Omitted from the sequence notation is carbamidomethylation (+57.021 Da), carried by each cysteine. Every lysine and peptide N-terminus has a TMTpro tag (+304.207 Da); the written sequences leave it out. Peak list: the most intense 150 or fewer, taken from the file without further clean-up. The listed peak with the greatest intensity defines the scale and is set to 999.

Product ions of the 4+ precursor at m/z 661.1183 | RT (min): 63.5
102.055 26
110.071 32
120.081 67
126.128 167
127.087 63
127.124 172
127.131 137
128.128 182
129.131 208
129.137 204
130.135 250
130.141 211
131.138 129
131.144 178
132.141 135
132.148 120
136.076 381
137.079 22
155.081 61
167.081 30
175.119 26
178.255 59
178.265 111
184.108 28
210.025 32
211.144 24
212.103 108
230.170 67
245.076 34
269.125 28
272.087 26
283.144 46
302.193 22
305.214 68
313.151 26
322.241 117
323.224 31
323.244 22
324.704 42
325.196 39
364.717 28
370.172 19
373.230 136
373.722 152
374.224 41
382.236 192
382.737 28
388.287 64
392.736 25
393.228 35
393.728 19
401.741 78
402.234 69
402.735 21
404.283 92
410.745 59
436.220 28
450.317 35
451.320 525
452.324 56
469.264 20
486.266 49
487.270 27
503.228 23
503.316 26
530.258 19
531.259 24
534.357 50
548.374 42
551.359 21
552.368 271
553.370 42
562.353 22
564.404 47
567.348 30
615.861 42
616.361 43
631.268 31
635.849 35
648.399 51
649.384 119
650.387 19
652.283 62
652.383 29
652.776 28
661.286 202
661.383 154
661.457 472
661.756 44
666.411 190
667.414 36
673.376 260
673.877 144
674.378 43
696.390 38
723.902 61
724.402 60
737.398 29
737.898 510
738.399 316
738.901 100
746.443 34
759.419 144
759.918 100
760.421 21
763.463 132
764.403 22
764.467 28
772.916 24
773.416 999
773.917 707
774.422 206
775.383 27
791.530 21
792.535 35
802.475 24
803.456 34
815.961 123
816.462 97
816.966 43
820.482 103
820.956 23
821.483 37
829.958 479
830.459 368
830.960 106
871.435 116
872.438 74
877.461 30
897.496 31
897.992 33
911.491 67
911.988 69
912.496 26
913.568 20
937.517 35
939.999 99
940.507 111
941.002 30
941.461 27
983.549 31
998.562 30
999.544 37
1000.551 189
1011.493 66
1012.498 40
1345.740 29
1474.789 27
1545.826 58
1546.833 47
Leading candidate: VFLRPSPEDEAIYGPNTK
Chance of being right: 99%
Mods: only the fixed ones | Intensity explained: 73% | Bond coverage: 11 of 17 | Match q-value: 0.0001 | From protein: Tight junction protein 2 (Tjp2, Q9Z0U1) | Protein's organism: Mus musculus | Measured neutral mass: 2640.444 Da | Order taken from the database: F2-E8
Annotation: {"102.055": "E immonium", "120.081": "F immonium", "126.128": "reporter", "127.087": "internal GP-CO", "127.124": "reporter", "127.131": "reporter", "128.128": "reporter", "129.131": "reporter", "129.137": "reporter", "130.135": "reporter", "130.141": "reporter", "131.138": "reporter", "131.144": "reporter", "132.141": "reporter", "132.148": "reporter", "136.076": "Y immonium", "137.079": "Y immonium 13C", "155.081": "internal GP", "184.108": "internal PN-CO", "212.103": "internal PN", "245.076": "internal ED", "269.125": "internal GPN", "305.214": "cleaved tag", "313.151": "internal PNT", "324.704": "y3-H2O++", "325.196": "y3-NH3++", "370.172": "internal GPNT", "373.230": "y4-H2O++", "373.722": "y4-NH3++", "374.224": "y4-NH3++ 13C", "382.236": "y4++", "382.737": "y4++ 13C", "401.741": "y5-H2O++", "402.234": "y5-NH3++", "402.735": "y5-NH3++ 13C", "404.283": "b1+", "410.745": "y5++", "451.320": "y1+", "452.324": "y1+ 13C", "534.357": "y2-H2O+", "552.368": "y2+", "553.370": "y2+ 13C", "615.861": "b8++", "616.361": "b8++ 13C", "648.399": "y3-H2O+", "649.384": "y3-NH3+", "650.387": "y3-NH3+ 13C", "666.411": "y3+", "667.414": "y3+ 13C", "673.376": "b9++", "673.877": "b9++ 13C", "674.378": "b9++ 13C2", "737.898": "b10++", "738.399": "b10++ 13C", "738.901": "b10++ 13C2", "746.443": "y4-NH3+", "763.463": "y4+", "764.467": "y4+ 13C", "773.416": "b11++", "773.917": "b11++ 13C", "774.422": "b11++ 13C2", "802.475": "y5-H2O+", "803.456": "y5-NH3+", "820.482": "y5+", "820.956": "b12-H2O++", "821.483": "y5+ 13C", "829.958": "b12++", "830.459": "b12++ 13C", "830.960": "b12++ 13C2", "911.491": "b13++", "911.988": "b13++ 13C", "912.496": "b13++ 13C2", "939.999": "b14++", "940.507": "b14++ 13C", "941.002": "b14++ 13C2", "983.549": "y6+", "1345.740": "b9+", "1474.789": "b10+", "1545.826": "b11+", "1546.833": "b11+ 13C"}

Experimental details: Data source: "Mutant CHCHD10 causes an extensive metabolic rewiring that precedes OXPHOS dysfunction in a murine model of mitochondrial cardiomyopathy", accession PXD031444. This sample is of Mus musculus origin. Sample conditions: material: heart. Protease for the digest: trypsin. Note that the data were acquired on Orbitrap Fusion Lumos with HCD fragmentation.